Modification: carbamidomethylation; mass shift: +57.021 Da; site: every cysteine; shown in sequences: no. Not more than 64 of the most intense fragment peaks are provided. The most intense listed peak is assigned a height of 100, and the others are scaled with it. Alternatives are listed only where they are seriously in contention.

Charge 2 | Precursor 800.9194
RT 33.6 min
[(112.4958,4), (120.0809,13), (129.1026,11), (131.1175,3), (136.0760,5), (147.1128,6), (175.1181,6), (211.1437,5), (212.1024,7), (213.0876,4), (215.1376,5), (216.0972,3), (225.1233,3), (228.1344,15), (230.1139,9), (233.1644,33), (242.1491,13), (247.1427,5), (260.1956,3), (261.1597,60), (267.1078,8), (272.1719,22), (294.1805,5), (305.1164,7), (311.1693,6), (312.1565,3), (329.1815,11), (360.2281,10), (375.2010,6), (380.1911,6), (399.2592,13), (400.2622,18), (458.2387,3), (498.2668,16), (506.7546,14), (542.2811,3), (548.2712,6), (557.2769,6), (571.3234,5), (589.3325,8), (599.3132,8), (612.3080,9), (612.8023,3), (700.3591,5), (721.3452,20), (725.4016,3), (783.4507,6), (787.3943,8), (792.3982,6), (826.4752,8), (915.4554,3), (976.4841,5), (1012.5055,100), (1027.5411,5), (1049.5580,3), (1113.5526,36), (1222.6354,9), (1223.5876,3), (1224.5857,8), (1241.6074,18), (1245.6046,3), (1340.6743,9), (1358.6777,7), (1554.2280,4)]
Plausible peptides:
1) LFVQTPQSTTPEPR	0.99
Chemical formula: C71H113N19O23 | Matched intensity: 70% | Protein: Titin (PSYICH_LOCUS13344, A0A9P0D1M7) | Protein positions: 538-551 | Species: Psylliodes chrysocephalus | Neutral mass: 1599.824 Da | Residues the ladder does not order: L1-F2, P11-E12
Matched peaks: 1012.51 y9, 261.16 b2, 1113.55 y10, 233.16 a2, 272.17 y2, 1241.61 y11, 498.27 y4, 228.13 int(VQ), 506.75 y9^2, 120.08 imm(F), 329.18 int(VQT), 360.23 b3, 612.31 y11-H2O^2, 1340.67 y12, 230.11 int(QT), 787.39 y7, 599.31 y5, 589.33 b5, 1224.59 y11-NH3, 212.10 int(QT-H2O), 557.28 y10^2, 311.17 int(VQT-H2O), 375.20 int(FVQ), 548.27 y10-H2O^2, 175.12 y1, 792.40 parent-NH3^2, 571.32 b5-H2O, 700.36 y6, 247.14 int(FV), 612.80 y11-NH3^2, 915.46 y8, 216.10 int(QS), 1223.59 y11-H2O

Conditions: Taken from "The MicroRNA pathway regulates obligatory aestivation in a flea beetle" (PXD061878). The biological material was derived from Psylliodes chrysocephalus. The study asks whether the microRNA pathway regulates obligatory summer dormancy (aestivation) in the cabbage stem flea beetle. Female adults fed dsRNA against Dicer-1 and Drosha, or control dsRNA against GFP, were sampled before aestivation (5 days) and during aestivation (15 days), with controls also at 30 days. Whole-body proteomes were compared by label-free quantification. The protein sample was treated with trypsin for digestion. Note that the data were acquired on Q Exactive with HCD fragmentation.